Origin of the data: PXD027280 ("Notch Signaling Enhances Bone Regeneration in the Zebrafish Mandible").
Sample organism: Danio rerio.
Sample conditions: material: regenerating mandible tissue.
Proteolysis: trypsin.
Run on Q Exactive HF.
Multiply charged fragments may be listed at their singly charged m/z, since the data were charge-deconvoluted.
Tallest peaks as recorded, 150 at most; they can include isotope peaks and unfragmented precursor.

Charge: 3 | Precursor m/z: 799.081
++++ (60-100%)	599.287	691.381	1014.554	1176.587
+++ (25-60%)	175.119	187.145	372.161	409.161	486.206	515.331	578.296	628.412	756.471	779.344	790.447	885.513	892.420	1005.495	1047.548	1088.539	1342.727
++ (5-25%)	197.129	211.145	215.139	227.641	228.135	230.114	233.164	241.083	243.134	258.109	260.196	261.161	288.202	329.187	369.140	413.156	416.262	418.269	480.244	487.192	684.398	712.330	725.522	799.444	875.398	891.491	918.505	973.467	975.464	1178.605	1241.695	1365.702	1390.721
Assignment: IFAM(ox)ANDLITIEEQVLC(cam)SALK
Confidence: confident, 99%
Other possibilities: -
Modifications: oxidation on M4 and carbamidomethylation on C17 | Molecular formula: C105H175N25O34S2 | Explained intensity: 48% | Backbone bonds with an ion: 12 of 20 | Source protein: Complement C3a.1 precursor (c3a.1, A0A8M1P7C1) | Protein positions: 1068-1088 | Residues whose order the peaks leave open: I1-F2, A3-D7, T10-I11, S18-A19, L20-K21
Peaks accounted for: y2 (260.196) | y4 (418.269) | y5 (578.296) | y6 (691.381) | y7 (790.447) | y8 (918.505) | y9 (1047.548) | y10 (1176.587) | y12 (1390.721) | b2 (261.161) | b7 (779.344) | b8 (892.420) | b8-NH3 (875.398) | b10-H2O (1088.539) | a2 (233.164) | int IT-CO (187.145) | int IT-H2O (197.129) | int IT (215.139) | int QV (228.135) | int EQ-CO (230.114) | int IE (243.134) | int EQ (258.109)